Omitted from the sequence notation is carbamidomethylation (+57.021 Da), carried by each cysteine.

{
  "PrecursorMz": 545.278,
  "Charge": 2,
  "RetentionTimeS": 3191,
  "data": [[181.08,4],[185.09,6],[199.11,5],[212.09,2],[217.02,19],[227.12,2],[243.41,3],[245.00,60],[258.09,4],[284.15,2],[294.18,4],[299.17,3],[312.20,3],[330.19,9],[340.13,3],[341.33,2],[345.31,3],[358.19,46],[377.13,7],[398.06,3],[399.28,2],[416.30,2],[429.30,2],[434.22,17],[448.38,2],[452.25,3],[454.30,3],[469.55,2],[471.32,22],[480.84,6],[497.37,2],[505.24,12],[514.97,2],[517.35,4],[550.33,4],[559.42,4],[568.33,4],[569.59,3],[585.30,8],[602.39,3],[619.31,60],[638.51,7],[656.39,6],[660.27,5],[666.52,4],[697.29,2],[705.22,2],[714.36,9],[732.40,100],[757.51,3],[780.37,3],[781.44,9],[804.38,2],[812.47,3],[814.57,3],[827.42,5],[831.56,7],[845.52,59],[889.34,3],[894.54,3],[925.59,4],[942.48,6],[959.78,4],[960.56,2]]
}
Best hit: DEILNAGTEK
Est. probability: 0.99
PTMs: none
Monoisotopic mass: 1088.5350 Da
Cleavages seen: 6 of 9
Neutral mass: 1088.541 Da
Ions assigned: 217.02 a2, 227.12 b2-H2O, 245.00 b2, 330.19 a3, 340.13 b3-H2O, 358.19 b3, 377.13 y3, 416.30 y4-H2O, 434.22 y4, 471.32 b4, 505.24 y5, 568.33 b5-NH3, 585.30 b5, 619.31 y6, 656.39 b6, 714.36 y7-H2O, 732.40 y7, 827.42 y8-H2O, 845.52 y8

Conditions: Source organism: Leishmania donovani. Conditions of this sample: strain: HU3; material: promastigote cells; time: mid-logarithmic growth phase; medium: RPMI with 10% fetal bovine serum and hemin. The digestion used trypsin. Data were collected on LTQ Orbitrap Velos. Fragments were measured at unit resolution, so match them within 0.5 m/z.